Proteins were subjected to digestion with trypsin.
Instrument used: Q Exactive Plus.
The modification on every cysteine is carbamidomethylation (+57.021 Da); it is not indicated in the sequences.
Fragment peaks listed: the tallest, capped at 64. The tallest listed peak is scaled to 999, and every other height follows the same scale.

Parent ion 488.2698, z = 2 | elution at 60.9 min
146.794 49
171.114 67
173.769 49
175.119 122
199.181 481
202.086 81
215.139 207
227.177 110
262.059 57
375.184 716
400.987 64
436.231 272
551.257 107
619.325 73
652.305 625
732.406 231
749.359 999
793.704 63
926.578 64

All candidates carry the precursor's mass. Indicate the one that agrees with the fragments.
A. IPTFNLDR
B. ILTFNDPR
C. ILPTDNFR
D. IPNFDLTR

Best fit: C
A count of matched b and y ions gives 1 for A, 4 for B, 7 for C and 1 for D.

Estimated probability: 99%
Marked peaks:
y1 175.12
a2 199.18
b2 227.18
y6++ 375.18
y3 436.23
y4 551.26
y5 652.31
y6 749.36